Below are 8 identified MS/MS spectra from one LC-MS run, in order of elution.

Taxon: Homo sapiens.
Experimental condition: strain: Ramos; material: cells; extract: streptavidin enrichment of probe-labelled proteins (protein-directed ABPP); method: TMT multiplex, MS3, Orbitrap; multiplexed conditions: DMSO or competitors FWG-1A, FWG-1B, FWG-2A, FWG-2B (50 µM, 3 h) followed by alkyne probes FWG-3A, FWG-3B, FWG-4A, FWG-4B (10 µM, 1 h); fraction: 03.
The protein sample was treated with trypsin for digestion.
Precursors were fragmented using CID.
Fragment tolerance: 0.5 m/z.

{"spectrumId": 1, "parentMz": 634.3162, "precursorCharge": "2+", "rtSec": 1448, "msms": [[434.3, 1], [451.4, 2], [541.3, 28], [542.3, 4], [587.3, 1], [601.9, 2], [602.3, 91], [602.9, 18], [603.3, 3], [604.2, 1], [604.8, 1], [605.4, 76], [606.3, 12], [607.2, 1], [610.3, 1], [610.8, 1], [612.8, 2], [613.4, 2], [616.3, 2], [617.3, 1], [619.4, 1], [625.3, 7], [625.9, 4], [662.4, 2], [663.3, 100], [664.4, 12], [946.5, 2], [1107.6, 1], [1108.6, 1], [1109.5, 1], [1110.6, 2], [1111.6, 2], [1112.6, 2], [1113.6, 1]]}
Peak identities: 605.4: y5+, 663.3: b3+, 625.3: prec-H2O++, 606.3: y5+ iso1, 664.4: b3+ iso1
Top hit: (+304.21)-ENDPSVM(+15.99)R (prob. 0.90)
Taxon: Homo sapiens

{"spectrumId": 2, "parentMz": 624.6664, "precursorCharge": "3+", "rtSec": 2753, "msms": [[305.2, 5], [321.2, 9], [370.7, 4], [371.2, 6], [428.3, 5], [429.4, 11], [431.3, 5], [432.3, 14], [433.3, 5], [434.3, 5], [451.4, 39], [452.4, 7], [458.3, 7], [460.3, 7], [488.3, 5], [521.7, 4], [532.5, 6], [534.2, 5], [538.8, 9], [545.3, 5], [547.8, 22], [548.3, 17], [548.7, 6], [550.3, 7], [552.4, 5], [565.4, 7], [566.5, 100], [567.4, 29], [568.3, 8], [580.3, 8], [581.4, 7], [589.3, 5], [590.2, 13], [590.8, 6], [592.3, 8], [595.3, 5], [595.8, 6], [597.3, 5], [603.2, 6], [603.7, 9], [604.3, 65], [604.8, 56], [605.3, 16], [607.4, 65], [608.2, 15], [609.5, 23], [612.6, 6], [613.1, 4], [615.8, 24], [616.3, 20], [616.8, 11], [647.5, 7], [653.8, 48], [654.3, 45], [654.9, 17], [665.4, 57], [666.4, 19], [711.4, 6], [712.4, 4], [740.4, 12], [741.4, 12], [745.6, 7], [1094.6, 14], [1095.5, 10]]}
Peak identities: 451.4: y1+, 566.5: y2+, 665.4: y3+, 590.2: y8++, 1094.6: b8+, 547.8: b8++, 604.3: b9++, 653.8: b10++, 711.4: b11++, 647.5: y3-H2O+, 538.8: b8-H2O++, 550.3: a3+, 452.4: y1+ iso1, 567.4: y2+ iso1, 666.4: y3+ iso1, 1095.5: b8+ iso1
Top hit: (+304.21)-SEGDGTQDIVDK(+304.21) (prob. 0.99)
Taxon: Homo sapiens

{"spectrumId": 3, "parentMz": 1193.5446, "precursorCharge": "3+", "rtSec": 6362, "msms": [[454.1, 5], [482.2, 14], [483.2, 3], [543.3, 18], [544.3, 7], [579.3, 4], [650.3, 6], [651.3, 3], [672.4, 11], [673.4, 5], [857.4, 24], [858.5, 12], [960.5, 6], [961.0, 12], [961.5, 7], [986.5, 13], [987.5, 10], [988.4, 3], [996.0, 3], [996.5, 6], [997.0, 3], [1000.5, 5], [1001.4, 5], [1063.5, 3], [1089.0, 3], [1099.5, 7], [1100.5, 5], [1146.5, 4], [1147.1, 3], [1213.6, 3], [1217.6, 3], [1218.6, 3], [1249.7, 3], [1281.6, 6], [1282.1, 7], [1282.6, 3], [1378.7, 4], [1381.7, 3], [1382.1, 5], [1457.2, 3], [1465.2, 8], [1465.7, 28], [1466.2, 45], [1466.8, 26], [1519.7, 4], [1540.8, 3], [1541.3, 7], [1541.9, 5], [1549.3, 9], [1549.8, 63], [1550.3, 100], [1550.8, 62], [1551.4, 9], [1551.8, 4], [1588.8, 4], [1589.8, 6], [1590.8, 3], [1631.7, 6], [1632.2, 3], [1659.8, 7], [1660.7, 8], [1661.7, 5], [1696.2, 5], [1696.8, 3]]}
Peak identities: 543.3: y5+, 672.4: y6+, 857.4: y8+, 986.5: y9+, 1099.5: y10+, 960.5: y18++, 996.0: y19++, 1465.2: y30++, 1549.3: y32++, 482.2: b3+, 579.3: b4+, 650.3: b5+, 1146.5: b10+, 1217.6: b11+, 1588.8: b16+, 1659.8: b17+, 1000.5: b9-H2O+, 454.1: a3+, 483.2: b3+ iso1, 544.3: y5+ iso1, 651.3: b5+ iso1, 673.4: y6+ iso1, 858.5: y8+ iso1, 987.5: y9+ iso1, 1100.5: y10+ iso1, 1660.7: b17+ iso1
Top hit: (+42.01)-M(+15.99)EYPAPATVQAADGGAAGPYSSSELLEGQEPDGVR (prob. 0.90)
Taxon: Homo sapiens

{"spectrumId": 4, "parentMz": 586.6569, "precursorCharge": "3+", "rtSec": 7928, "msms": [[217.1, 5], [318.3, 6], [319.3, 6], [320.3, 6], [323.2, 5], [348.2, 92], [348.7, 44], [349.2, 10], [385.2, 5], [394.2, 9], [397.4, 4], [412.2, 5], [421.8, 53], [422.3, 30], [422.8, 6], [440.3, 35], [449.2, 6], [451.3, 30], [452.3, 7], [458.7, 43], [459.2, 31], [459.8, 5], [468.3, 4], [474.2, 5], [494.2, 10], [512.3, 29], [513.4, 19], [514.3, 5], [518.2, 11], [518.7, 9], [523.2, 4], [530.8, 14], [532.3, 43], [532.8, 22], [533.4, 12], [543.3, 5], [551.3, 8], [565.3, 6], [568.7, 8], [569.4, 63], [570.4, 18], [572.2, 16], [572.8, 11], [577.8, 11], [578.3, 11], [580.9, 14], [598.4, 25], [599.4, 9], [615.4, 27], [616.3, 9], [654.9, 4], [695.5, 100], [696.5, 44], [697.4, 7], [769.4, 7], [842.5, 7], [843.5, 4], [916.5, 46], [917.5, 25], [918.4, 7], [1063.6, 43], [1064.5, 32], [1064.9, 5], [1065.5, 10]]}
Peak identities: 451.3: y1+, 598.4: y2+, 695.5: y3+, 348.2: y3++, 842.5: y4+, 421.8: y4++, 468.3: b1+, 615.4: b2+, 769.4: b4+, 385.2: b4++, 916.5: b5+, 458.7: b5++, 1063.6: b6+, 532.3: b6++, 440.3: a1+, 452.3: y1+ iso1, 599.4: y2+ iso1, 616.3: b2+ iso1, 696.5: y3+ iso1, 843.5: y4+ iso1, 917.5: b5+ iso1, 1064.5: b6+ iso1
Top hit: (+304.21)-YFPGM(+15.99)FPFK(+304.21) (prob. 0.99)
Taxon: Homo sapiens

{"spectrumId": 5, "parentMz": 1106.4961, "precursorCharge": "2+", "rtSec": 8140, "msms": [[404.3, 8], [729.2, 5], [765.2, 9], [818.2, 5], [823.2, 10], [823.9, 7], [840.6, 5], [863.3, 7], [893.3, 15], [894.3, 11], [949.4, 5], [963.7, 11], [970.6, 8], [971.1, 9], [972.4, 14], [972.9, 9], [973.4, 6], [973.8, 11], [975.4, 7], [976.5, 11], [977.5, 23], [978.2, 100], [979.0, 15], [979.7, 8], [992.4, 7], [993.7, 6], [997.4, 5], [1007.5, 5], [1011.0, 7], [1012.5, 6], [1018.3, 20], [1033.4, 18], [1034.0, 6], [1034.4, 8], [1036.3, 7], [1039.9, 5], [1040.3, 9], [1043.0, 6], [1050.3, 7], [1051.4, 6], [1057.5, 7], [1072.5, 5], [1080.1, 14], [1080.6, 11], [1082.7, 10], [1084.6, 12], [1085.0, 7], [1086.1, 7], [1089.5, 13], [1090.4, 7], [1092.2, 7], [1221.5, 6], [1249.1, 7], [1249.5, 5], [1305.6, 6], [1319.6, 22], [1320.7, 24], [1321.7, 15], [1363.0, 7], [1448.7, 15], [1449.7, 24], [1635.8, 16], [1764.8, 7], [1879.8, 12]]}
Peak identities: 893.3: y6+, 992.4: y7+, 404.3: b1+, 863.3: b6+, 976.5: b7+, 1319.6: b10+, 1448.7: b11+, 975.4: y7-NH3+, 1089.5: y8-H2O+, 1090.4: y8-H2O+ iso1
Top hit: (+304.21)-VDASGELEDVEWEDWE (prob. 0.90)
Taxon: Homo sapiens

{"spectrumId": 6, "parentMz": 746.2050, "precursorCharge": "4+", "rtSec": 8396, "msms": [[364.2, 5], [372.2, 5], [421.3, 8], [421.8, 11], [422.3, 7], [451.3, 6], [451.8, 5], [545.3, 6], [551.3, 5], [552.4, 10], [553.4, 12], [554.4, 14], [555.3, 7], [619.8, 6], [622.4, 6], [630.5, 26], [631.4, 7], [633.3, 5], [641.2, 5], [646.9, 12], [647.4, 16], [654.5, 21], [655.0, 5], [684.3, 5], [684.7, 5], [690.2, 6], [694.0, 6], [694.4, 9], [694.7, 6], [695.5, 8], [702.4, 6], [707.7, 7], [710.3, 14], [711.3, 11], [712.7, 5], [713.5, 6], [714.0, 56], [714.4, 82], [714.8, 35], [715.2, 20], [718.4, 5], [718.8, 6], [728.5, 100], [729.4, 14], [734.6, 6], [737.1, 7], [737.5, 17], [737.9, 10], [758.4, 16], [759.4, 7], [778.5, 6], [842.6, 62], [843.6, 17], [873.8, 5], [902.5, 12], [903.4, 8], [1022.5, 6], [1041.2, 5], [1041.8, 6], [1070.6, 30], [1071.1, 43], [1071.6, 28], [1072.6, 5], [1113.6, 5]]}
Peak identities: 718.4: y7+, 902.5: y9+, 714.0: y14++, 1071.1: y18++, 630.5: b3+, 842.6: b5+, 421.8: b5++, 843.6: b5+ iso1, 903.4: y9+ iso1
Top hit: (+304.21)-LIVLVPPSK(+304.21)PTVNIPSSATIGNR (prob. 0.90)
Taxon: Homo sapiens

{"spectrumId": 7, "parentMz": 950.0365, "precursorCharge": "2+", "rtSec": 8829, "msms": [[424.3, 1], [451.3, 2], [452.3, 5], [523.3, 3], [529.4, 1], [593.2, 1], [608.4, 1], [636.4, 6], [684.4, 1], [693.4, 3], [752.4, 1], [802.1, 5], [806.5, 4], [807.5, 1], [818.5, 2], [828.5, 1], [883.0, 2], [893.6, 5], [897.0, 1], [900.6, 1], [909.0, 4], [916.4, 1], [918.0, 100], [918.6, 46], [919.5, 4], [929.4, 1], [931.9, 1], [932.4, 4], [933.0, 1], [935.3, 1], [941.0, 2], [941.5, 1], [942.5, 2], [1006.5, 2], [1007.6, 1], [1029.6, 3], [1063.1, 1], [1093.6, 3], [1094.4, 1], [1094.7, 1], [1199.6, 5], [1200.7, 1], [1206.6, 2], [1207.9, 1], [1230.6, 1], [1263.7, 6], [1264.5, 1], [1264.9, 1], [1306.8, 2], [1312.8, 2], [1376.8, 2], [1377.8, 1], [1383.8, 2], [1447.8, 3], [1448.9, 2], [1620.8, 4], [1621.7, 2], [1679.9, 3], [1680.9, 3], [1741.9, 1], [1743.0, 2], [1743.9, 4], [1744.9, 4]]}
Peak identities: 1006.5: y10+, 1093.6: y11+, 1263.7: y13+, 1447.8: y15+, 452.3: b1+, 523.3: b2+, 636.4: b3+, 693.4: b4+, 806.5: b5+, 893.6: b6+, 1306.8: b11+, 807.5: b5+ iso1, 1264.5: y13+ iso1, 1448.9: y15+ iso1
Top hit: (+304.21)-FALGLSGGSLVSM(+15.99)LAR (prob. 0.99)
Taxon: Homo sapiens

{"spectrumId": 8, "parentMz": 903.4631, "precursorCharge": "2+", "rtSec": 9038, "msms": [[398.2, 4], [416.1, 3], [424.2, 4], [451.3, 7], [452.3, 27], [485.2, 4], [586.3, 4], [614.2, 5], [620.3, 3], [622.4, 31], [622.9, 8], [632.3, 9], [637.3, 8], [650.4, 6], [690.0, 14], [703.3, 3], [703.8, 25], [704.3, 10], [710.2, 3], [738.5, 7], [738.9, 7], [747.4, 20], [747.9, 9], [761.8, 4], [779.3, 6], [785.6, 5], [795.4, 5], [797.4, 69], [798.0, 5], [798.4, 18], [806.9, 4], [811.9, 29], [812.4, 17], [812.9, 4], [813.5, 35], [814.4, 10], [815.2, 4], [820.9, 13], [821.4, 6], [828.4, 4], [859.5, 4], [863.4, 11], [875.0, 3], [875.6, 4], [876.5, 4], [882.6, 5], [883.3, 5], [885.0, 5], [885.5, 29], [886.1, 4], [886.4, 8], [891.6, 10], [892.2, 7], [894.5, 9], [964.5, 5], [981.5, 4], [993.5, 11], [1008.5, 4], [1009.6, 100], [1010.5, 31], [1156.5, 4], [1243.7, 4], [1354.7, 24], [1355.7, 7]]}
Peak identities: 797.4: y6+, 993.5: y8+, 1156.5: y9+, 1354.7: y11+, 452.3: b1+, 650.4: b3+, 813.5: b4+, 1009.6: b6+, 1243.7: b8+, 703.8: b9++, 747.4: b10++, 820.9: b11++, 779.3: y6-H2O+, 632.3: b3-H2O+, 795.4: b4-H2O+, 424.2: a1+, 622.4: a3+, 882.6: a5+, 894.5: prec-H2O++, 814.4: b4+ iso1, 1010.5: b6+ iso1, 1355.7: y11+ iso1
Top hit: (+304.21)-FPTYPVPHYSFF (prob. 0.99)
Taxon: Homo sapiens